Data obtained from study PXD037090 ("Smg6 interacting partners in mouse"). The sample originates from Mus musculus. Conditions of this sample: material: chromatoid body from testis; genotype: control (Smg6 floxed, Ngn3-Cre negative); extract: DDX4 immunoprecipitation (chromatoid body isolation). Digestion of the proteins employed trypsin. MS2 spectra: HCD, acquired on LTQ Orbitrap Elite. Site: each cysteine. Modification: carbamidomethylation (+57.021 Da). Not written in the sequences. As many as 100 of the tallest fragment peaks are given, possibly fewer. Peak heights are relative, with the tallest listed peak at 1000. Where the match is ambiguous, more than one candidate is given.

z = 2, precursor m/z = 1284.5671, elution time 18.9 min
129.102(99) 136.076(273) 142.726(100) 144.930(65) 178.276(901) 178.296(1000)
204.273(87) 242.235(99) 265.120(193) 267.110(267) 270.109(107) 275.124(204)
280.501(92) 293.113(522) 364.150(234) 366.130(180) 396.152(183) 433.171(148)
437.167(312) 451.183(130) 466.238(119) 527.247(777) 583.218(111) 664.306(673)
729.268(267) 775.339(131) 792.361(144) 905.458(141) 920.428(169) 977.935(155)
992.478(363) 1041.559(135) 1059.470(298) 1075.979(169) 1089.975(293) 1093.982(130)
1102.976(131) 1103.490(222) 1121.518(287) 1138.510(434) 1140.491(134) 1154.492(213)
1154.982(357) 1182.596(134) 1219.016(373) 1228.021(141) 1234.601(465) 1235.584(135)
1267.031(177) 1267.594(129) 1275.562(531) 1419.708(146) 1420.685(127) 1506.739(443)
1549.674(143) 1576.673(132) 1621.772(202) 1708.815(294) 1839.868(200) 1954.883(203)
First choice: YEASYDMSDSGKLESLQHHEEL
Certainty: near certain
Other possibilities: nothing close
PTMs: none | Monoisotopic mass: 2567.1122 Da | Precursor mass error: +2.9 ppm | Share of listed intensity explained: 69% | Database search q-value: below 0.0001 | Stretches of unproven order: Y1-E2, G11-K12
What each peak is: y4 (527.25); y5 (664.31); parent-H2O²⁺ (1275.56); b2 (293.11); y10 (1234.60); y13 (1506.74); y20²⁺ (1138.51); b21²⁺ (1219.02); y8 (992.48); internal ASYD (437.17); y18²⁺ (1059.47); y15 (1708.82); b19²⁺ (1089.98); y9 (1121.52); immonium Y (136.08); internal HE (267.11); b6 (729.27); b3 (364.15); b20²⁺ (1154.49); internal HH (275.12); y17 (1954.88); y14 (1621.77); y16 (1839.87); a2 (265.12); internal HEE (396.15); internal SYD (366.13); y16²⁺ (920.43); y17²⁺ (977.94); b4-H2O (433.17); y12 (1419.71); y6 (792.36); y7 (905.46); b14 (1576.67); y6-NH3 (775.34); y19²⁺ (1102.98); b4 (451.18); y19-H2O²⁺ (1093.98); internal SLQH (466.24)